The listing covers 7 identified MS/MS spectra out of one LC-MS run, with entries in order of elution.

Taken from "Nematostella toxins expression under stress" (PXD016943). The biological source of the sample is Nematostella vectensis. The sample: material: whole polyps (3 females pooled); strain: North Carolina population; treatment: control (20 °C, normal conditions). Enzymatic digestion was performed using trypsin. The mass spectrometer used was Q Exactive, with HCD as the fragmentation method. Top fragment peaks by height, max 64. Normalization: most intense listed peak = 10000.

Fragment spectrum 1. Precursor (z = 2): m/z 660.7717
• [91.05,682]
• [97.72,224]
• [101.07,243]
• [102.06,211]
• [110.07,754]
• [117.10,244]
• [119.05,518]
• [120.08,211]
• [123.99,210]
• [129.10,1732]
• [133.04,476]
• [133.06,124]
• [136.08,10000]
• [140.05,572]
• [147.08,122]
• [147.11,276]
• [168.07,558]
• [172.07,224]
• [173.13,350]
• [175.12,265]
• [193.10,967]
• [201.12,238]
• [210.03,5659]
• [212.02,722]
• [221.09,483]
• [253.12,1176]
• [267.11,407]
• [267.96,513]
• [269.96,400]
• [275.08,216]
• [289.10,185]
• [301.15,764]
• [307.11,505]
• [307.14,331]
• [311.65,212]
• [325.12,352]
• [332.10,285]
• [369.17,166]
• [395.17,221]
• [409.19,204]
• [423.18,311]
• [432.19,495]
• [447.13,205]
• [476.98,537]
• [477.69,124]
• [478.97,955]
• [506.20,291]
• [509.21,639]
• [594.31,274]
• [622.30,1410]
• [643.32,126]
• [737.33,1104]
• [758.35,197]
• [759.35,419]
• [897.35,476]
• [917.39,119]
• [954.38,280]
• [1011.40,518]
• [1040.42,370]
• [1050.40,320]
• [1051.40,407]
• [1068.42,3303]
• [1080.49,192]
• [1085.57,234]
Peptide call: HEQNIDC[Carbamidomethyl]GGGYA
Estimated probability: 99%
Monoisotopic mass: 1319.5201 Da | Bond coverage: 9 of 11 | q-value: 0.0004 | Organism: Nematostella vectensis | Residues the ladder does not order: H1-E2, Y11-A12
Fragment matches:
• [91.05,682] <?>
• [97.72,224] <?>
• [101.07,243] <imm. Q>
• [102.06,211] <imm. E>
• [110.07,754] <imm. H>
• [117.10,244] <?>
• [119.05,518] <?>
• [120.08,211] <?>
• [123.99,210] <?>
• [129.10,1732] <?>
• [133.04,476] <imm. C(cam)>
• [133.06,124] <?>
• [136.08,10000] <imm. Y>
• [140.05,572] <?>
• [147.08,122] <?>
• [147.11,276] <?>
• [168.07,558] <?>
• [172.07,224] <internal-GGG>
• [173.13,350] <?>
• [175.12,265] <?>
• [193.10,967] <internal-GY-CO>
• [201.12,238] <?>
• [210.03,5659] <?>
• [212.02,722] <?>
• [221.09,483] <internal-GY>
• [253.12,1176] <y2>
• [267.11,407] <b2>
• [267.96,513] <?>
• [269.96,400] <?>
• [275.08,216] <internal-C[Carbamidomethyl]GG>
• [289.10,185] <?>
• [301.15,764] <?>
• [307.11,505] <?>
• [307.14,331] <?>
• [311.65,212] <?>
• [325.12,352] <?>
• [332.10,285] <internal-C[Carbamidomethyl]GGG>
• [369.17,166] <b6(2+)>
• [395.17,221] <b3>
• [409.19,204] <?>
• [423.18,311] <?>
• [432.19,495] <?>
• [447.13,205] <?>
• [476.98,537] <?>
• [477.69,124] <b8(2+)>
• [478.97,955] <?>
• [506.20,291] <b9(2+)>
• [509.21,639] <b4>
• [594.31,274] <?>
• [622.30,1410] <b5>
• [643.32,126] <?>
• [737.33,1104] <b6>
• [758.35,197] <?>
• [759.35,419] <?>
• [897.35,476] <b7>
• [917.39,119] <?>
• [954.38,280] <b8>
• [1011.40,518] <b9>
• [1040.42,370] <a10>
• [1050.40,320] <b10-H2O>
• [1051.40,407] <b10-NH3>
• [1068.42,3303] <b10>
• [1080.49,192] <?>
• [1085.57,234] <?>

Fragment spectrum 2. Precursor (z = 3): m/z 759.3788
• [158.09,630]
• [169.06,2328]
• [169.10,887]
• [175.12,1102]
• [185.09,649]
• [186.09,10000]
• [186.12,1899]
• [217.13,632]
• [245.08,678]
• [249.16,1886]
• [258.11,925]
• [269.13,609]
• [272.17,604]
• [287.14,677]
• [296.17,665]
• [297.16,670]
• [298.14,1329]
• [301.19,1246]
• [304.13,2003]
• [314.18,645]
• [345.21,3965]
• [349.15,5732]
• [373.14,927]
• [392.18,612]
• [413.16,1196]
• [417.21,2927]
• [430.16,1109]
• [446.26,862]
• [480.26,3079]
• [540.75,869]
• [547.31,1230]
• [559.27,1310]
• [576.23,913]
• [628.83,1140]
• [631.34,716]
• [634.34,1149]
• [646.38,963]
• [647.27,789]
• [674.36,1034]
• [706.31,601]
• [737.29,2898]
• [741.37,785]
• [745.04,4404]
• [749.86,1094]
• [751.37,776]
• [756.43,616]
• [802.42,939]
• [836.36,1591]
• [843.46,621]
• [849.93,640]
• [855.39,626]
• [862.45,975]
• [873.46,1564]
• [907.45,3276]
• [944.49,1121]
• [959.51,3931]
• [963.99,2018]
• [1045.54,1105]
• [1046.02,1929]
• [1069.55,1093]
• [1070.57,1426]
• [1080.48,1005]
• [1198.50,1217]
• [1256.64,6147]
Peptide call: ANYIDEQGKPAEPSEVTTPTK via the M+1 peak
Estimated probability: 99%
Monoisotopic mass: 2274.1016 Da | Bond coverage: 12 of 20 | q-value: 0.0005 | Organism: Nematostella vectensis | Residues the ladder does not order: A1-N2, Q7-K9, P10-E12, S14-E15, P19-K21
Fragment matches:
• [158.09,630] <a2>
• [169.06,2328] <b2-NH3>
• [169.10,887] <internal-PA>
• [175.12,1102] <?>
• [185.09,649] <internal-PS>
• [186.09,10000] <b2>
• [186.12,1899] <internal-GK>
• [217.13,632] <?>
• [245.08,678] <internal-DE>
• [249.16,1886] <?>
• [258.11,925] <internal-EQ>
• [269.13,609] <?>
• [272.17,604] <?>
• [287.14,677] <?>
• [296.17,665] <?>
• [297.16,670] <?>
• [298.14,1329] <internal-PAE>
• [301.19,1246] <?>
• [304.13,2003] <?>
• [314.18,645] <internal-QGK>
• [345.21,3965] <y3>
• [349.15,5732] <b3>
• [373.14,927] <internal-DEQ>
• [392.18,612] <internal-YID>
• [413.16,1196] <?>
• [417.21,2927] <?>
• [430.16,1109] <internal-DEQG>
• [446.26,862] <y4>
• [480.26,3079] <y9(2+)>
• [540.75,869] <?>
• [547.31,1230] <y5>
• [559.27,1310] <?>
• [576.23,913] <?>
• [628.83,1140] <y12(2+)>
• [631.34,716] <?>
• [634.34,1149] <?>
• [646.38,963] <y6>
• [647.27,789] <?>
• [674.36,1034] <?>
• [706.31,601] <b6>
• [737.29,2898] <?>
• [741.37,785] <?>
• [745.04,4404] <?>
• [749.86,1094] <?>
• [751.37,776] <?>
• [756.43,616] <?>
• [802.42,939] <?>
• [836.36,1591] <?>
• [843.46,621] <?>
• [849.93,640] <y16(2+)>
• [855.39,626] <?>
• [862.45,975] <y8>
• [873.46,1564] <?>
• [907.45,3276] <y17(2+)>
• [944.49,1121] <?>
• [959.51,3931] <y9>
• [963.99,2018] <y18(2+)>
• [1045.54,1105] <?>
• [1046.02,1929] <?>
• [1069.55,1093] <?>
• [1070.57,1426] <?>
• [1080.48,1005] <?>
• [1198.50,1217] <?>
• [1256.64,6147] <y12>

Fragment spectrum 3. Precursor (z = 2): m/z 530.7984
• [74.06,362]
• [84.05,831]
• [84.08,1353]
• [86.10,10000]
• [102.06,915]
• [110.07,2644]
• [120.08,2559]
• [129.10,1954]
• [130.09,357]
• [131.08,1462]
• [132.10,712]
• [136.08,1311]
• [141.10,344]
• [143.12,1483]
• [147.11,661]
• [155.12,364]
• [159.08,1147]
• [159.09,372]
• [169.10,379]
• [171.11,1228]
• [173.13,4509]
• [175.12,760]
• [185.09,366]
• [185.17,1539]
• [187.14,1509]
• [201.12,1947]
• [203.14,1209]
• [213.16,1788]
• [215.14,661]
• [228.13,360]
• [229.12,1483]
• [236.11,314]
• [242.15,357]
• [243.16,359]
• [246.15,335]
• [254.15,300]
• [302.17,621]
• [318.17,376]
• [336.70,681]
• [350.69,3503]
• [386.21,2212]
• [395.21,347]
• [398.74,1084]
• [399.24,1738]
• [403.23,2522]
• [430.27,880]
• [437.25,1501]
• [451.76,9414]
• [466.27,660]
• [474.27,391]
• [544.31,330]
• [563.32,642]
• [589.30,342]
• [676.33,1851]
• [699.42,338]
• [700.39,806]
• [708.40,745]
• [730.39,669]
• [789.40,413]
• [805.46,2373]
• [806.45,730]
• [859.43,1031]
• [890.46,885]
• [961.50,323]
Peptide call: SAPPASLPHAL
Estimated probability: 99%
Monoisotopic mass: 1059.5713 Da | Bond coverage: 6 of 10 | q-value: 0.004 | Organism: Nematostella vectensis | Residues the ladder does not order: S1-A2, A5-L7, P8-H9
Fragment matches:
• [74.06,362] <?>
• [84.05,831] <?>
• [84.08,1353] <?>
• [86.10,10000] <imm. L/I>
• [102.06,915] <?>
• [110.07,2644] <imm. H>
• [120.08,2559] <?>
• [129.10,1954] <?>
• [130.09,357] <?>
• [131.08,1462] <a2>
• [132.10,712] <y1>
• [136.08,1311] <?>
• [141.10,344] <?>
• [143.12,1483] <?>
• [147.11,661] <?>
• [155.12,364] <?>
• [159.08,1147] <b2>
• [159.09,372] <?>
• [169.10,379] <?>
• [171.11,1228] <?>
• [173.13,4509] <?>
• [175.12,760] <?>
• [185.09,366] <?>
• [185.17,1539] <?>
• [187.14,1509] <?>
• [201.12,1947] <?>
• [203.14,1209] <y2>
• [213.16,1788] <?>
• [215.14,661] <?>
• [228.13,360] <a3>
• [229.12,1483] <?>
• [236.11,314] <?>
• [242.15,357] <?>
• [243.16,359] <?>
• [246.15,335] <?>
• [254.15,300] <?>
• [302.17,621] <?>
• [318.17,376] <?>
• [336.70,681] <?>
• [350.69,3503] <?>
• [386.21,2212] <?>
• [395.21,347] <?>
• [398.74,1084] <?>
• [399.24,1738] <?>
• [403.23,2522] <y8(2+)>
• [430.27,880] <?>
• [437.25,1501] <y4>
• [451.76,9414] <y9(2+)>
• [466.27,660] <internal-PPASL>
• [474.27,391] <?>
• [544.31,330] <?>
• [563.32,642] <internal-PPASLP>
• [589.30,342] <?>
• [676.33,1851] <?>
• [699.42,338] <?>
• [700.39,806] <?>
• [708.40,745] <y7>
• [730.39,669] <?>
• [789.40,413] <?>
• [805.46,2373] <y8>
• [806.45,730] <?>
• [859.43,1031] <?>
• [890.46,885] <?>
• [961.50,323] <?>

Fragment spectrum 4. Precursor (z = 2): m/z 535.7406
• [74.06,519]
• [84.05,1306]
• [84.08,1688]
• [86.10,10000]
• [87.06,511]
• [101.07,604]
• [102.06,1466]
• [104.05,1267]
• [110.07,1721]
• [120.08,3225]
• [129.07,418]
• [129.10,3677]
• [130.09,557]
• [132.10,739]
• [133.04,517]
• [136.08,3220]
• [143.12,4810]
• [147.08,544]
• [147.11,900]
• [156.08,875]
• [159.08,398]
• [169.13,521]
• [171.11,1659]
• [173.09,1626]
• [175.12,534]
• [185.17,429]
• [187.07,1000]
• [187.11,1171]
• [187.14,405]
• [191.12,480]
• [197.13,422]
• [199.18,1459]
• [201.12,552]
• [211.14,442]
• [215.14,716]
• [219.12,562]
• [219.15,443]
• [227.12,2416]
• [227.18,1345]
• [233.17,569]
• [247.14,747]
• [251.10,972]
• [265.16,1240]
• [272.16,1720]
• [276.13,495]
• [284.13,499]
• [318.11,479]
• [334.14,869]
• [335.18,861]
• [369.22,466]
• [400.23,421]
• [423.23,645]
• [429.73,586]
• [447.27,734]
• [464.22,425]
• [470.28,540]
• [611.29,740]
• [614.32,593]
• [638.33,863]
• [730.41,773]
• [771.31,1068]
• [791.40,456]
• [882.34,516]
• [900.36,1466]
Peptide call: GLEC[Carbamidomethyl]FEGMK
Estimated probability: 95%
Monoisotopic mass: 1069.4573 Da | Bond coverage: 6 of 8 | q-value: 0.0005 | Residues the ladder does not order: G1-L2, G7-M8
Fragment matches:
• [74.06,519] <?>
• [84.05,1306] <imm. E-H2O>
• [84.08,1688] <imm. K-NH3>
• [86.10,10000] <imm. L/I>
• [87.06,511] <?>
• [101.07,604] <?>
• [102.06,1466] <imm. E>
• [104.05,1267] <imm. M>
• [110.07,1721] <?>
• [120.08,3225] <imm. F>
• [129.07,418] <?>
• [129.10,3677] <y1-H2O>
• [130.09,557] <y1-NH3>
• [132.10,739] <?>
• [133.04,517] <imm. C(cam)>
• [136.08,3220] <?>
• [143.12,4810] <a2>
• [147.08,544] <?>
• [147.11,900] <y1>
• [156.08,875] <?>
• [159.08,398] <?>
• [169.13,521] <?>
• [171.11,1659] <b2>
• [173.09,1626] <?>
• [175.12,534] <?>
• [185.17,429] <?>
• [187.07,1000] <?>
• [187.11,1171] <?>
• [187.14,405] <?>
• [191.12,480] <?>
• [197.13,422] <?>
• [199.18,1459] <?>
• [201.12,552] <?>
• [211.14,442] <?>
• [215.14,716] <?>
• [219.12,562] <?>
• [219.15,443] <?>
• [227.12,2416] <?>
• [227.18,1345] <?>
• [233.17,569] <?>
• [247.14,747] <?>
• [251.10,972] <?>
• [265.16,1240] <?>
• [272.16,1720] <a3>
• [276.13,495] <?>
• [284.13,499] <?>
• [318.11,479] <internal-EGM>
• [334.14,869] <internal-FEG>
• [335.18,861] <y3>
• [369.22,466] <?>
• [400.23,421] <?>
• [423.23,645] <?>
• [429.73,586] <?>
• [447.27,734] <?>
• [464.22,425] <y4>
• [470.28,540] <?>
• [611.29,740] <y5>
• [614.32,593] <?>
• [638.33,863] <?>
• [730.41,773] <?>
• [771.31,1068] <y6>
• [791.40,456] <?>
• [882.34,516] <?>
• [900.36,1466] <y7>

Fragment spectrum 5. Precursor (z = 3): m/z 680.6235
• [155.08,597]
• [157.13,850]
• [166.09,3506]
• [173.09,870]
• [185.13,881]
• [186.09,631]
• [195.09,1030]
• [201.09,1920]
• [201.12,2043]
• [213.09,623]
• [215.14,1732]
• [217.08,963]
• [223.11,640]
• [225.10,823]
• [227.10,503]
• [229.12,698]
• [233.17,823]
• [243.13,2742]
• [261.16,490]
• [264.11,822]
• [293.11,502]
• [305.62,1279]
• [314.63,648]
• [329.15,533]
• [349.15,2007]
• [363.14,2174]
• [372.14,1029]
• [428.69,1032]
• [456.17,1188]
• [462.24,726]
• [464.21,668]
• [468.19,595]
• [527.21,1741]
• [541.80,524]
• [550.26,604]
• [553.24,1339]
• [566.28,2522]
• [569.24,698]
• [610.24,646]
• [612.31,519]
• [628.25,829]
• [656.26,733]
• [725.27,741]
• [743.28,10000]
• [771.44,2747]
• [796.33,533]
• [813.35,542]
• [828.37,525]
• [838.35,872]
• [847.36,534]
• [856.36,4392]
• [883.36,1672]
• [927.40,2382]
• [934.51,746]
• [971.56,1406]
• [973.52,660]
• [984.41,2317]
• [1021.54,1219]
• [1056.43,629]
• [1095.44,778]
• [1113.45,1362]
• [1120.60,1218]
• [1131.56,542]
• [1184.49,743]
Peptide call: HGTC[Carbamidomethyl]ATDLAETSNEHSYF
Estimated probability: 99%
Monoisotopic mass: 2038.8327 Da | Bond coverage: 13 of 17 | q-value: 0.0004 | Organism: Nematostella vectensis | Residues the ladder does not order: H1-G2, T3-C4, N13-E14, H15-S16
Fragment matches:
• [155.08,597] <internal-AT-H2O>
• [157.13,850] <internal-LA-CO>
• [166.09,3506] <y1>
• [173.09,870] <internal-AT>
• [185.13,881] <internal-LA>
• [186.09,631] <?>
• [195.09,1030] <b2>
• [201.09,1920] <internal-AE>
• [201.12,2043] <internal-DL-CO>
• [213.09,623] <?>
• [215.14,1732] <?>
• [217.08,963] <internal-TD>
• [223.11,640] <?>
• [225.10,823] <internal-HS>
• [227.10,503] <?>
• [229.12,698] <internal-DL>
• [233.17,823] <?>
• [243.13,2742] <?>
• [261.16,490] <?>
• [264.11,822] <b5(2+)>
• [293.11,502] <?>
• [305.62,1279] <b6-H2O(2+)>
• [314.63,648] <b6(2+)>
• [329.15,533] <y2>
• [349.15,2007] <?>
• [363.14,2174] <b7-H2O(2+)>
• [372.14,1029] <b7(2+)>
• [428.69,1032] <b8(2+)>
• [456.17,1188] <b4>
• [462.24,726] <?>
• [464.21,668] <b9(2+)>
• [468.19,595] <internal-SNEH>
• [527.21,1741] <b5>
• [541.80,524] <?>
• [550.26,604] <?>
• [553.24,1339] <y4>
• [566.28,2522] <?>
• [569.24,698] <?>
• [610.24,646] <b6-H2O>
• [612.31,519] <?>
• [628.25,829] <b6>
• [656.26,733] <?>
• [725.27,741] <b7-H2O>
• [743.28,10000] <b7>
• [771.44,2747] <?>
• [796.33,533] <y6>
• [813.35,542] <?>
• [828.37,525] <a8>
• [838.35,872] <b8-H2O>
• [847.36,534] <b16-H2O(2+)>
• [856.36,4392] <b8>
• [883.36,1672] <y7>
• [927.40,2382] <b9>
• [934.51,746] <?>
• [971.56,1406] <?>
• [973.52,660] <?>
• [984.41,2317] <y8>
• [1021.54,1219] <?>
• [1056.43,629] <?>
• [1095.44,778] <y9-H2O>
• [1113.45,1362] <y9>
• [1120.60,1218] <?>
• [1131.56,542] <?>
• [1184.49,743] <y10>

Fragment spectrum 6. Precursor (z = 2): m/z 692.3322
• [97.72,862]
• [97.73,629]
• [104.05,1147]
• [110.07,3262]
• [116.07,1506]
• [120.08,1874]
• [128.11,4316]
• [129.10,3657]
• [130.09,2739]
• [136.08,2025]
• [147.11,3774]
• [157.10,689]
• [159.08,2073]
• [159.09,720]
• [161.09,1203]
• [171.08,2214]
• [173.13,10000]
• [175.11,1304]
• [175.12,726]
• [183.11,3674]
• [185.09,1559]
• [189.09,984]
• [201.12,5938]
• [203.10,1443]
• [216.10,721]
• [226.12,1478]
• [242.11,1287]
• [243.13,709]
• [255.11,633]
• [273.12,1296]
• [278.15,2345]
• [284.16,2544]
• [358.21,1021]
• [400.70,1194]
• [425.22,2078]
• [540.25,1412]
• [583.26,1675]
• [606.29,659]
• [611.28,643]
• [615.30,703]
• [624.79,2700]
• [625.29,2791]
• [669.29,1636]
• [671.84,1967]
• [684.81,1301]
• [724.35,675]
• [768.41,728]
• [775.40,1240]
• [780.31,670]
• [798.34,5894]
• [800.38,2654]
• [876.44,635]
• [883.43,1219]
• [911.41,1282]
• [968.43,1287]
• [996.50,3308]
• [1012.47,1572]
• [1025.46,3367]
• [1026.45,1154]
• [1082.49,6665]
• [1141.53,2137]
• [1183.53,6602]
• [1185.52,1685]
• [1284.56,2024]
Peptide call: VTTGGGIEEDFMK
Estimated probability: 99%
Monoisotopic mass: 1382.6388 Da | Bond coverage: 10 of 12 | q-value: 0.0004 | Organism: Nematostella vectensis | Residues the ladder does not order: V1-T2, G6-I7
Fragment matches:
• [97.72,862] <?>
• [97.73,629] <?>
• [104.05,1147] <imm. M>
• [110.07,3262] <?>
• [116.07,1506] <?>
• [120.08,1874] <imm. F>
• [128.11,4316] <?>
• [129.10,3657] <y1-H2O>
• [130.09,2739] <y1-NH3>
• [136.08,2025] <?>
• [147.11,3774] <y1>
• [157.10,689] <?>
• [159.08,2073] <internal-TG>
• [159.09,720] <?>
• [161.09,1203] <?>
• [171.08,2214] <?>
• [173.13,10000] <a2>
• [175.11,1304] <internal-TT-CO>
• [175.12,726] <?>
• [183.11,3674] <b2-H2O>
• [185.09,1559] <internal-TT-H2O>
• [189.09,984] <?>
• [201.12,5938] <b2>
• [203.10,1443] <internal-TT>
• [216.10,721] <internal-TGG>
• [226.12,1478] <?>
• [242.11,1287] <?>
• [243.13,709] <internal-IE>
• [255.11,633] <?>
• [273.12,1296] <internal-TGGG>
• [278.15,2345] <y2>
• [284.16,2544] <b3-H2O>
• [358.21,1021] <?>
• [400.70,1194] <?>
• [425.22,2078] <y3>
• [540.25,1412] <y4>
• [583.26,1675] <y11-H2O(2+)>
• [606.29,659] <?>
• [611.28,643] <?>
• [615.30,703] <?>
• [624.79,2700] <?>
• [625.29,2791] <?>
• [669.29,1636] <y5>
• [671.84,1967] <?>
• [684.81,1301] <?>
• [724.35,675] <?>
• [768.41,728] <?>
• [775.40,1240] <?>
• [780.31,670] <?>
• [798.34,5894] <y6>
• [800.38,2654] <?>
• [876.44,635] <?>
• [883.43,1219] <?>
• [911.41,1282] <?>
• [968.43,1287] <y8>
• [996.50,3308] <?>
• [1012.47,1572] <?>
• [1025.46,3367] <y9>
• [1026.45,1154] <?>
• [1082.49,6665] <y10>
• [1141.53,2137] <?>
• [1183.53,6602] <y11>
• [1185.52,1685] <?>
• [1284.56,2024] <?>

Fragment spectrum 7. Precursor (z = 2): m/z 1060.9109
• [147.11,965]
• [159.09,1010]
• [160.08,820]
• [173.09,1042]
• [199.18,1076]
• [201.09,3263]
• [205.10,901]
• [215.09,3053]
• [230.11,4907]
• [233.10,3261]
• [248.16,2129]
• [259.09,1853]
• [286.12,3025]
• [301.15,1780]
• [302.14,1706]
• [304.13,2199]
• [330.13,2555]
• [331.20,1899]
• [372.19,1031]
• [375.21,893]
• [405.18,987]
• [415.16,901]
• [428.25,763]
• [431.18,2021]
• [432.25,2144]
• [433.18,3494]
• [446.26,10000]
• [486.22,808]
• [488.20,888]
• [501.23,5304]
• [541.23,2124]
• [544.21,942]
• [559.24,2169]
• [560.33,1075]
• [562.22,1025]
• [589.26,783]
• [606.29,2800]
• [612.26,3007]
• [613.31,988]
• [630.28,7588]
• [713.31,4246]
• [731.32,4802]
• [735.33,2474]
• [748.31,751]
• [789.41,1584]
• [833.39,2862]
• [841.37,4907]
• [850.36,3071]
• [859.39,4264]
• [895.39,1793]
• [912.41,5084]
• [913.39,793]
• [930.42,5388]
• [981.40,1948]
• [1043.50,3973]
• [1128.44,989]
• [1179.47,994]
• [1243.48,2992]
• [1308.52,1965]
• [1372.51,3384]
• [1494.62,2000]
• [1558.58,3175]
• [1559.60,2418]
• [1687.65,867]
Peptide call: MTAEEWEDM[Oxidation]MDEC[Carbamidomethyl]PTTK via the M+1 peak
Estimated probability: 95%
Monoisotopic mass: 2118.7890 Da | Bond coverage: 14 of 16 | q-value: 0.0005 | Organism: Nematostella vectensis | Residues the ladder does not order: M1-T2, P14-T15
Fragment matches:
• [147.11,965] <y1>
• [159.09,1010] <imm. W>
• [160.08,820] <?>
• [173.09,1042] <?>
• [199.18,1076] <?>
• [201.09,3263] <?>
• [205.10,901] <a2>
• [215.09,3053] <b2-H2O>
• [230.11,4907] <?>
• [233.10,3261] <b2>
• [248.16,2129] <y2>
• [259.09,1853] <?>
• [286.12,3025] <b3-H2O>
• [301.15,1780] <?>
• [302.14,1706] <internal-TAE>
• [304.13,2199] <b3>
• [330.13,2555] <internal-AEE>
• [331.20,1899] <y3-H2O>
• [372.19,1031] <?>
• [375.21,893] <?>
• [405.18,987] <a4>
• [415.16,901] <b4-H2O>
• [428.25,763] <y4-H2O>
• [431.18,2021] <internal-TAEE>
• [432.25,2144] <?>
• [433.18,3494] <b4>
• [446.26,10000] <y4>
• [486.22,808] <?>
• [488.20,888] <?>
• [501.23,5304] <?>
• [541.23,2124] <?>
• [544.21,942] <b5-H2O>
• [559.24,2169] <?>
• [560.33,1075] <?>
• [562.22,1025] <b5>
• [589.26,783] <y5-NH3>
• [606.29,2800] <y5>
• [612.26,3007] <?>
• [613.31,988] <?>
• [630.28,7588] <?>
• [713.31,4246] <?>
• [731.32,4802] <?>
• [735.33,2474] <y6>
• [748.31,751] <b6>
• [789.41,1584] <?>
• [833.39,2862] <?>
• [841.37,4907] <?>
• [850.36,3071] <y7>
• [859.39,4264] <?>
• [895.39,1793] <?>
• [912.41,5084] <?>
• [913.39,793] <?>
• [930.42,5388] <?>
• [981.40,1948] <y8>
• [1043.50,3973] <?>
• [1128.44,989] <y9>
• [1179.47,994] <y10-CH4SO>
• [1243.48,2992] <y10>
• [1308.52,1965] <y11-CH4SO>
• [1372.51,3384] <y11>
• [1494.62,2000] <?>
• [1558.58,3175] <y12>
• [1559.60,2418] <?>
• [1687.65,867] <y13>